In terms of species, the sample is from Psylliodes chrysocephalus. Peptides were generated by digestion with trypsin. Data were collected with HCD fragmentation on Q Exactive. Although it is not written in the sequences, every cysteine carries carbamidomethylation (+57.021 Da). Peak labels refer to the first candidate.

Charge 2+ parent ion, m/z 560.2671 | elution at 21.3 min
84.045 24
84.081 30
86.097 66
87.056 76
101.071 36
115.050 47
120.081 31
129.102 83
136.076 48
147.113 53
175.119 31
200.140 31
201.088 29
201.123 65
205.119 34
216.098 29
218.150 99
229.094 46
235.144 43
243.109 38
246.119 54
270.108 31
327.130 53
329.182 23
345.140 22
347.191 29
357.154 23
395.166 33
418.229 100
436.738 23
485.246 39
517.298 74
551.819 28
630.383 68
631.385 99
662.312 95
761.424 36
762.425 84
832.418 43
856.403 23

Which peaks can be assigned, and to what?
ion	m/z
y1 +R	175.119
y5	662.312
y7 +GI	832.418
b2 +(ac)-AS	201.088
b4 +SG	345.140
b3-H2O	270.108
b4-H2O	327.130
immonium E-H2O	84.045
immonium L/I	86.097
immonium Q	101.071

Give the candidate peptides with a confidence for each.
(ac)-ASSGITQEER - 99%

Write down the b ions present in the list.
b2 and b4.